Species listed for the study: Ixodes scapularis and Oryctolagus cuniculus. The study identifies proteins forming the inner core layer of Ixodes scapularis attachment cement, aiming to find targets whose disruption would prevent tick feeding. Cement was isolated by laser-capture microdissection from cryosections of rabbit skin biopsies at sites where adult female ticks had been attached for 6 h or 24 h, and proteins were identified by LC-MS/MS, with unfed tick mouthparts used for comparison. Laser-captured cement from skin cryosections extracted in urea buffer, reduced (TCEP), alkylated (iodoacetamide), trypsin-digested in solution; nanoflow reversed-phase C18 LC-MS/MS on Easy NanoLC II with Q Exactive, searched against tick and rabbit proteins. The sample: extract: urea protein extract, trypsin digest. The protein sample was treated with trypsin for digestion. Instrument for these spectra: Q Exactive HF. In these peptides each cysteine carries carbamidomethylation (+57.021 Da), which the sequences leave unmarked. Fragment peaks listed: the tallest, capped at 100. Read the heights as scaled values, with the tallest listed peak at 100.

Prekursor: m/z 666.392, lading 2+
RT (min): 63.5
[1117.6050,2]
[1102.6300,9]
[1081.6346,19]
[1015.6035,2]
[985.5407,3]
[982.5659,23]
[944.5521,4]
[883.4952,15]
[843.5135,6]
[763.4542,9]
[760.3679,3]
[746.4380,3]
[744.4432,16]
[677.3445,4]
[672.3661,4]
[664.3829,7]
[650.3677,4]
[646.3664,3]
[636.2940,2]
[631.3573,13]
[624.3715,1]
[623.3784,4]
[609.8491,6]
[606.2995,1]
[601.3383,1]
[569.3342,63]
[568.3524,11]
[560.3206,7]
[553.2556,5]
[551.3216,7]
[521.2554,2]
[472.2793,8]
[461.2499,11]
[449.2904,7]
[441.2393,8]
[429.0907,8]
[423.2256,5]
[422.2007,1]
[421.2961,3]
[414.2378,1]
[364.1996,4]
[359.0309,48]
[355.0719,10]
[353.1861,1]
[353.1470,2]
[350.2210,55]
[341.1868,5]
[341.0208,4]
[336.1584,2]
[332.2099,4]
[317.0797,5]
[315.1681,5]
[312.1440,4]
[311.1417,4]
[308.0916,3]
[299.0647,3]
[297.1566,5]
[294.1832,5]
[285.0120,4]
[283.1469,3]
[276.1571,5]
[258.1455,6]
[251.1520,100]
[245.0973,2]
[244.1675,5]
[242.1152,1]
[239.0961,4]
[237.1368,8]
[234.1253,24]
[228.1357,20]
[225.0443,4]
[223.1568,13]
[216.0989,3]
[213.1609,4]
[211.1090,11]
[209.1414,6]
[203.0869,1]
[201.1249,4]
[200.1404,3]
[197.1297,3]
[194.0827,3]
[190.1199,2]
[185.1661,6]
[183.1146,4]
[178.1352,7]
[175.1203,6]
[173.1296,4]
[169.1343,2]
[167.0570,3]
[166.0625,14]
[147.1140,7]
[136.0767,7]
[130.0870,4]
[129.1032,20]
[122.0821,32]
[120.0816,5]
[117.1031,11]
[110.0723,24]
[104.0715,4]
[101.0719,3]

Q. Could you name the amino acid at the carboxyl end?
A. Lysine (K).

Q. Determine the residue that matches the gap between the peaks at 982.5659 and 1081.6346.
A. For a gap of 99.0687, the match is valine (V), with residue mass 99.0684.

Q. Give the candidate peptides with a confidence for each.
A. LHVVSQVPPVEK [99%]

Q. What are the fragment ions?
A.
m/z 147.11: y1
m/z 276.16: y2
m/z 472.28: y4
m/z 569.33: y5
m/z 883.50: y8
m/z 982.57: y9
m/z 1081.63: y10
m/z 609.85: y11^2+
m/z 251.15: b2
m/z 350.22: b3
m/z 449.29: b4
m/z 664.38: b6
m/z 763.45: b7
m/z 129.10: y1-18
m/z 130.09: y1-17
m/z 258.15: y2-18
m/z 551.32: y5-18
m/z 601.34: y11-17^2+
m/z 332.21: b3-18
m/z 646.37: b6-18
m/z 223.16: a2
m/z 421.30: a4
m/z 169.13: int VP-28
m/z 197.13: int VP
m/z 200.14: int QV-28
m/z 209.14: int HV-28
m/z 216.10: int SQ
m/z 228.14: int QV
m/z 237.14: int HV
m/z 294.18: int VPP
m/z 297.16: int VSQ-18
m/z 315.17: int VSQ
m/z 414.24: int VVSQ
m/z 423.23: int PPVE
m/z 101.07: imm Q
m/z 110.07: imm H